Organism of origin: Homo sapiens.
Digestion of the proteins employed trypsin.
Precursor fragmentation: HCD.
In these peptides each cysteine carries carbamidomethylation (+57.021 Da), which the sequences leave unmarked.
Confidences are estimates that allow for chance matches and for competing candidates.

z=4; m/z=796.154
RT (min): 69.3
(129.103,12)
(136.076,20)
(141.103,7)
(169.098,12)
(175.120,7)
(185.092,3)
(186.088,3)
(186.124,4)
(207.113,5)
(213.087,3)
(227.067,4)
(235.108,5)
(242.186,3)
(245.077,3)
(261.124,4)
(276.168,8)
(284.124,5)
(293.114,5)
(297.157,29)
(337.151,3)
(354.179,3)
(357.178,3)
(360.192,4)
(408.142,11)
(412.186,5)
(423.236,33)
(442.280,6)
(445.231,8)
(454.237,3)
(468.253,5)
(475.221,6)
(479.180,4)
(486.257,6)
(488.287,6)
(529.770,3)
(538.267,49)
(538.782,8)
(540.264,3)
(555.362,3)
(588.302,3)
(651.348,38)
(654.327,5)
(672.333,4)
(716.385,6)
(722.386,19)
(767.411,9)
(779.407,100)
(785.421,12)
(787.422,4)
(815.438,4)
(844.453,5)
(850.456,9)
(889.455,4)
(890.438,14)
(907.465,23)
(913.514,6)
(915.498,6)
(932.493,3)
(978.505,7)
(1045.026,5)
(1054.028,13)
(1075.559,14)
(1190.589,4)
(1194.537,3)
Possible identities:
1. EDKLWLKPYVDLQAYEDPAQGALDFTR, 0.99
Protein match: Ephrin type-A receptor 1 (EPHA1, P21709); Residues: 591-617; Taxon: Homo sapiens; Measured neutral mass: 3180.587 Da; Stretches of unproven order: E1-D2, K3-L4, P8-A14, Y15-E16
Assigned peaks: 136.08 immonium Y, 141.10 int(PA-CO), 169.10 int(PA), 175.12 y1+, 185.09 int(DP-CO), 186.09 int(QG), 207.11 int(AY-CO), 213.09 int(DP), 227.07 b2-H2O+, 235.11 int(AY), 242.19 int(KL), 245.08 b2+, 261.12 y4-NH3++, 276.17 y2+, 284.12 int(DPA), 293.11 int(YE), 297.16 int(PAQ), 354.18 int(PAQG), 357.18 int(DLQ), 360.19 int(PYV), 408.14 int(YED), 412.19 int(DPAQ), 423.24 y3+, 445.23 y8-H2O++, 454.24 y8++, 475.22 int(PYVD), 479.18 int(AYED), 486.26 b4+, 488.29 int(KPYV), 529.77 y10-NH3++, 538.27 y4+, 588.30 int(PYVDL), 651.35 y5+, 654.33 b5-H2O+, 672.33 b5+, 722.39 y6+, 767.41 b6-H2O+, 779.41 y7+, 785.42 b6+, 850.46 b14++, 889.46 y8-H2O+, 890.44 y8-NH3+, 907.47 y8+, 913.51 b7+, 978.51 y9+, 1045.03 b17-H2O++, 1054.03 b17++, 1075.56 y10+, 1190.59 y11+